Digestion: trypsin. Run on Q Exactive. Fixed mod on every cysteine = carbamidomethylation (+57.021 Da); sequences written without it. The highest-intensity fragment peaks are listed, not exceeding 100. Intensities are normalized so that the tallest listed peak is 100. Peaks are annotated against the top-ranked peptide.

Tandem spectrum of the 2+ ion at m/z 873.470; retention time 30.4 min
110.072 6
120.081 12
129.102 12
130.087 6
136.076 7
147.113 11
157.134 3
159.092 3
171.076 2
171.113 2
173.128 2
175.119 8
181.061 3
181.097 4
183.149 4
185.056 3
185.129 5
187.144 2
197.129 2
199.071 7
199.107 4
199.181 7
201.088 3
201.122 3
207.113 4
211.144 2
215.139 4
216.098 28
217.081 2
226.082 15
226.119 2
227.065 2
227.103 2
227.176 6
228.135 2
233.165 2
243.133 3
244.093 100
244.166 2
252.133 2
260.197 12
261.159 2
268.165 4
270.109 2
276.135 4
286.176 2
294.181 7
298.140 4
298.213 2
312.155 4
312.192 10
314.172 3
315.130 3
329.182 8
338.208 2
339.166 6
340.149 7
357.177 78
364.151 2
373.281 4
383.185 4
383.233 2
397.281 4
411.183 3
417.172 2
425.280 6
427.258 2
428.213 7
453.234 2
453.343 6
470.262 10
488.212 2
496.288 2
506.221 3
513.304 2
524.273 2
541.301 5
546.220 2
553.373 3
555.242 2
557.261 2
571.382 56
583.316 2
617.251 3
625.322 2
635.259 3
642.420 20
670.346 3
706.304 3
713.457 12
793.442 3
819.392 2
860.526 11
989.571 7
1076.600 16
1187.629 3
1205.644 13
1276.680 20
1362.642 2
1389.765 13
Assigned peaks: [(147.113, "y1 +K"), (260.197, "y2 +I"), (373.281, "y3 +I"), (571.382, "y5 +PT"), (642.420, "y6 +A"), (713.457, "y7 +A"), (860.526, "y8 +F"), (989.571, "y9 +E"), (1076.600, "y10 +S"), (1205.644, "y11 +E"), (1276.680, "y12 +A"), (1389.765, "y13 +L"), (244.093, "b2 +NE"), (357.177, "b3 +I"), (470.262, "b4 +L"), (541.301, "b5 +A"), (670.346, "b6 +E"), (129.102, "y1-H2O"), (130.087, "y1-NH3"), (553.373, "y5-H2O"), (1187.629, "y11-H2O"), (226.082, "b2-H2O"), (227.065, "b2-NH3"), (339.166, "b3-H2O"), (340.149, "b3-NH3"), (453.234, "b4-NH3"), (524.273, "b5-NH3"), (216.098, "a2"), (329.182, "a3"), (513.304, "a5"), (157.134, "int. LA-CO"), (171.113, "int. PT-CO"), (181.097, "int. PT-H2O"), (185.129, "int. LA"), (187.144, "int. TI-CO"), (197.129, "int. TI-H2O"), (199.071, "int. ES-H2O"), (199.107, "int. PT"), (199.181, "int. IL-CO"), (201.088, "int. AE"), (215.139, "int. TI"), (217.081, "int. ES"), (227.176, "int. IL"), (243.133, "int. EI"), (294.181, "int. PTI-H2O"), (298.213, "int. ILA"), (312.192, "int. PTI"), (314.172, "int. LAE"), (364.151, "int. SEF"), (425.280, "int. PTII"), (427.258, "int. EILA"), (120.081, "imm(F)")]
Proposed sequence: NEILAESEFAAPTIIK (99%)
Calculated mass: 1744.9247 Da